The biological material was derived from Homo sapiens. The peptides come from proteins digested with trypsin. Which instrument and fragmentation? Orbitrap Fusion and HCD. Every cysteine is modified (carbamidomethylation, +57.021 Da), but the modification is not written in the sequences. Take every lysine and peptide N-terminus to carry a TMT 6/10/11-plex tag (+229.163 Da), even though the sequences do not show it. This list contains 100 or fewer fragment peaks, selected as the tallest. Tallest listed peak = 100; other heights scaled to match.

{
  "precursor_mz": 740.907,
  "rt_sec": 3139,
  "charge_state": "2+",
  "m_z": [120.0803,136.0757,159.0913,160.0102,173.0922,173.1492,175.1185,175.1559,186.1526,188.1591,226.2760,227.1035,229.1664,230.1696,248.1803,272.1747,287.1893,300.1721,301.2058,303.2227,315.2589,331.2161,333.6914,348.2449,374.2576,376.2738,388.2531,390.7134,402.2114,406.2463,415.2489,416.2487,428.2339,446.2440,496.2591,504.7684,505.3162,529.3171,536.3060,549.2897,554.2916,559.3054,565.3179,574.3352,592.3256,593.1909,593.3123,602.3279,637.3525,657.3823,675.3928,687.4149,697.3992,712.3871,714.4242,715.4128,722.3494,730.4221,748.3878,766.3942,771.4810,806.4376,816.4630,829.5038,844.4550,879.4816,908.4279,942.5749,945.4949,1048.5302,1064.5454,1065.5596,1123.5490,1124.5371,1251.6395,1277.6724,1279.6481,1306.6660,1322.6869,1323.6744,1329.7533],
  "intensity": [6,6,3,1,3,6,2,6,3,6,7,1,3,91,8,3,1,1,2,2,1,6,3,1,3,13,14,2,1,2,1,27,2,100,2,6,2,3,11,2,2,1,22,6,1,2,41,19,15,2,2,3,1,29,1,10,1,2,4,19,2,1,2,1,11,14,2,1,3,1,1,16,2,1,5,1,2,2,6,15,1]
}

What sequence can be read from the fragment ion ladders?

The 2+ precursor ion, m/z 740.907, has neutral mass 1479.799 Da.

y series (read from the C-terminus; start 19.018, water plus a proton):
y1 376.2738: +357.2560 = K(+229.16)
y2 536.3060: +160.0322 = C(+57.02)
y3 637.3525: +101.0465 = T
y4 766.3942: +129.0417 = E
y5 879.4816: +113.0874 = L/I
y6 1065.5596: +186.0780 = W
From the last y ion up to MH+: 415.25 = W with the terminal +229.16

The b ladder begins at 1.007 (a proton) and is read from the N-terminus:
b1 416.2487: +415.2414 = W with the terminal +229.16
b2 602.3279: +186.0792 = W
b3 715.4128: +113.0849 = L/I
b4 844.4550: +129.0422 = E
b5 945.4949: +101.0399 = T
What is left from the last b ion to MH+ less water: 517.30 = a gap (could be C(+57.02) + K(+229.16), in either order)

WWIETCK, calculated mass 1479.795 Da, is the peptide that was matched. Caveat: nothing in these steps tells L from I.

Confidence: confident, 99%
Assignments:
m/z 230.1696: intact tag
m/z 416.2487: b1+
m/z 766.3942: y4+
m/z 602.3279: b2+
m/z 1065.5596: y6+
m/z 637.3525: y3+
m/z 388.2531: a1+
m/z 879.4816: y5+
m/z 376.2738: y1+
m/z 536.3060: y2+
m/z 844.4550: b4+
m/z 715.4128: b3+
m/z 574.3352: a2+
m/z 748.3878: y4-H2O+
m/z 687.4149: a3+
m/z 159.0913: imm W
m/z 945.4949: b5+
m/z 816.4630: a4+
m/z 1048.5302: y6-NH3+
m/z 697.3992: b3-H2O+